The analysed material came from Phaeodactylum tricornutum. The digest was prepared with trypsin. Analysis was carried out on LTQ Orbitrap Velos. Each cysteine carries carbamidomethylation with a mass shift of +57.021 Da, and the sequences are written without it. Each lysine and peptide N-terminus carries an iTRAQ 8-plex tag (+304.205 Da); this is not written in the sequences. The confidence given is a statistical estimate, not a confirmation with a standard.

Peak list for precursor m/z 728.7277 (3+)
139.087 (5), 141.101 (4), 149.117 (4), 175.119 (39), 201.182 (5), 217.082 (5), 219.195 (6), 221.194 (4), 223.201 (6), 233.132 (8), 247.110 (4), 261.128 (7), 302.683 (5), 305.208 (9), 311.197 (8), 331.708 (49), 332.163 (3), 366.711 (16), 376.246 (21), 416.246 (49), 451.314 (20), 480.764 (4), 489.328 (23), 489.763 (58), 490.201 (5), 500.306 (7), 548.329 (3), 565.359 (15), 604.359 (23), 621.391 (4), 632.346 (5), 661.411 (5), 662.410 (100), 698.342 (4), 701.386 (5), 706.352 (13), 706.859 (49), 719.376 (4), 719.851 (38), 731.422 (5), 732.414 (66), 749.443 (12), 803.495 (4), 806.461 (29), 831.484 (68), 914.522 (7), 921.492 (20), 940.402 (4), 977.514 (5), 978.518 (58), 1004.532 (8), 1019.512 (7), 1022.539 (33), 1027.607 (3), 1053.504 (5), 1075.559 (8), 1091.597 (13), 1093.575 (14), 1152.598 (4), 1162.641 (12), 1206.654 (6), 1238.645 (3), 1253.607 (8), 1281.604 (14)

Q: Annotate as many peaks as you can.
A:
mz,ion
451.314,y1
565.359,y2
662.410,y3
331.708,y3^2
749.443,y4
806.461,y5
921.492,y6
1022.539,y7
1093.575,y8
1206.654,y9
376.246,b1
489.328,b2
604.359,b3
732.414,b4
831.484,b5
978.518,b6
1091.597,b7
1162.641,b8
548.329,y2-NH3
731.422,y4-H2O
366.711,y4-NH3^2
1004.532,y7-H2O
1075.559,y8-H2O
914.522,b6-CH4SO
1027.607,b7-CH4SO
217.082,int TD
247.110,int VM[Oxidation]
332.163,int M[Oxidation]LA

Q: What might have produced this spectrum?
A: AIDQVM[Oxidation]LATDGSPNK [99%]

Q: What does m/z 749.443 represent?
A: Ion y4 is the peak at m/z 749.443: the last 4 residues (SPNK), charge 1+.

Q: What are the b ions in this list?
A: b1, b2, b3, b4, b5, b6, b7 and b8.

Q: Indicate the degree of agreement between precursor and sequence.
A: The calculated m/z is 728.7312, so the error is -4.8 ppm.

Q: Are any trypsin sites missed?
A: Zero.